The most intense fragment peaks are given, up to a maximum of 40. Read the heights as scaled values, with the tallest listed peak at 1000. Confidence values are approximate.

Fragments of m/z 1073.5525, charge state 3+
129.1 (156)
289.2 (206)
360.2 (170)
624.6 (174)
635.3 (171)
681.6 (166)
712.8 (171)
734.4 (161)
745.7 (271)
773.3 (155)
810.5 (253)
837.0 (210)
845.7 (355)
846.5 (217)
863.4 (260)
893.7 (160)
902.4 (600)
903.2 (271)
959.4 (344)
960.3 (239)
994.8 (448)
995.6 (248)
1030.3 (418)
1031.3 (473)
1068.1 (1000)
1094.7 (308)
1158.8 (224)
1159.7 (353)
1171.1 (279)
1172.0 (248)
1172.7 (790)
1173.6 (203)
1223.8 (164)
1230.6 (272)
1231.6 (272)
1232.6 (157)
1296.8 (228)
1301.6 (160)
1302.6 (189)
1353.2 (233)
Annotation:
y1-H2O	129.1
y3	289.2
y4	360.2
b10++	624.6
b5	635.3
b11++ or b18-H2O+++	681.6
b6	734.4
b12++	745.7
y8	773.3
b13++	810.5
b14-H2O++	837.0
b14++	845.7
b7	863.4
b15-H2O++	893.7
y9	902.4
b16++	959.4
b17++ or y27+++	994.8
b18++	1030.3
y10	1031.3
b19++	1094.7
b20++	1158.8
b21++	1223.8
y12	1230.6
b10-NH3	1231.6
b10-NH3 iso1	1232.6
y13	1301.6
Peptide matches:
  VHRLEVEKQ(+0.98)QLEEALNAAQEEEGNLAAAK	0.50
  VHRLEVEKQQ(+0.98)LEEALNAAQEEEGNLAAAK	0.45
The site of the modification is ambiguous.
Measured neutral mass: 3217.636 Da

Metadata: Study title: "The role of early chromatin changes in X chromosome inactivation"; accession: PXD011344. The biological material was derived from Mus musculus. Sample conditions: strain: TX1072 female embryonic stem cell line or derived clone; material: embryonic stem cell nuclear extract; extract: anti-FLAG immunoprecipitation, on-bead digest. Digestion: trypsin. Fragmentation by HCD; spectra measured on Orbitrap Fusion. Fragment masses are of low resolution, good to about 0.5 m/z.